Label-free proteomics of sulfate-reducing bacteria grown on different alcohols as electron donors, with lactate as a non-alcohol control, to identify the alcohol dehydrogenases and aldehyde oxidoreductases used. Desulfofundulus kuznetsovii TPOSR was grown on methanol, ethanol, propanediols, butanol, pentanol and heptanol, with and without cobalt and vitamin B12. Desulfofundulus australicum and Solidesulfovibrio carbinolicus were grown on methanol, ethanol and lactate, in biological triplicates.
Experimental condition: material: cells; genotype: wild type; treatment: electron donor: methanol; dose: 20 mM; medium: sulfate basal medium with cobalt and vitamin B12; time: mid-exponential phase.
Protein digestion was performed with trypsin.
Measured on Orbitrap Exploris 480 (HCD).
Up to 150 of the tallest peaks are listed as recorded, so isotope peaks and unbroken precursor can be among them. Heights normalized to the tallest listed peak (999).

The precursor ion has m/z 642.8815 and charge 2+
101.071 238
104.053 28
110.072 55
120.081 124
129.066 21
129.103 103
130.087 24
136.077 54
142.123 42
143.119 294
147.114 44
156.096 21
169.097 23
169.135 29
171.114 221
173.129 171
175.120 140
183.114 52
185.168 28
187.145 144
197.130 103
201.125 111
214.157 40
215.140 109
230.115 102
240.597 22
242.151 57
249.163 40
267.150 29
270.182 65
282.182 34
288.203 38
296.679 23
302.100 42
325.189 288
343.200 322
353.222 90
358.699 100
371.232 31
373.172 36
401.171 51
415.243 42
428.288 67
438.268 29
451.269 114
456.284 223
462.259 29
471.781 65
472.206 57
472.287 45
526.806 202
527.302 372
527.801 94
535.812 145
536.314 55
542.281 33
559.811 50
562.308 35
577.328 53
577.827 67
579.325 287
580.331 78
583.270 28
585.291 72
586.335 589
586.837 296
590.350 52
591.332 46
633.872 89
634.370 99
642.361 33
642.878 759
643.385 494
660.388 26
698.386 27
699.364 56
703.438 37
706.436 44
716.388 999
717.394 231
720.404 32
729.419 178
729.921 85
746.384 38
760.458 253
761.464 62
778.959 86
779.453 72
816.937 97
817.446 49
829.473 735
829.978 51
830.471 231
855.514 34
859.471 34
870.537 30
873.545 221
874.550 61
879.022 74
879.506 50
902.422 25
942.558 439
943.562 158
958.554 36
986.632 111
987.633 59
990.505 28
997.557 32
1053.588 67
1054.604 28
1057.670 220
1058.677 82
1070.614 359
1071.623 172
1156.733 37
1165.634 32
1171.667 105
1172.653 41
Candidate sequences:
#1 ITQLIHQYLR, 0.99
Mods: none; Calculated monoisotopic mass: 1283.7350 Da; Precursor mass error: +10.5 ppm; Cleavages seen: 9 of 9; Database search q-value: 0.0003; From protein: 2-oxoacid:ferredoxin oxidoreductase subunit beta (C3Y92_08660, A0A4V0YQS2); Protein positions: 4-13; Cleavage: one end was not made by the enzyme; Order not fixed by the main ion series: none
Peak assignments:
* 175.120 = y_1
* 288.203 = y_2
* 451.269 = y_3
* 579.325 = y_4
* 716.388 = y_5
* 358.699 = y_5^2+
* 829.473 = y_6
* 415.243 = y_6^2+
* 942.558 = y_7
* 471.781 = y_7^2+
* 1070.614 = y_8
* 535.812 = y_8^2+
* 1171.667 = y_9
* 586.335 = y_9^2+
* 215.140 = b_2
* 343.200 = b_3
* 456.284 = b_4
* 706.436 = b_6
* 997.557 = b_8
* 562.308 = y_4-NH3
* 699.364 = y_5-NH3
* 1053.588 = y_8-NH3
* 527.302 = y_8-NH3^2+
* 577.328 = y_9-H2O^2+
* 577.827 = y_9-NH3^2+
* 197.130 = b_2-H2O
* 325.189 = b_3-H2O
* 187.145 = a_2
* 428.288 = a_4
* 633.872 = precursor-H2O^2+
* 634.370 = precursor-NH3^2+
* 642.878 = precursor^2+
* 214.157 = internal QL-CO
* 230.115 = internal TQ
* 242.151 = internal QL
* 101.071 = imm Q
* 110.072 = imm H
* 136.077 = imm Y
* 472.287 = y_7^2+ M+1
* 527.801 = y_8-NH3^2+ M+1
* 536.314 = y_8^2+ M+1
* 580.331 = y_4 M+1
* 586.837 = y_9^2+ M+1
* 643.385 = precursor^2+ M+1
* 717.394 = y_5 M+1
* 830.471 = y_6 M+1
* 943.562 = y_7 M+1
* 1071.623 = y_8 M+1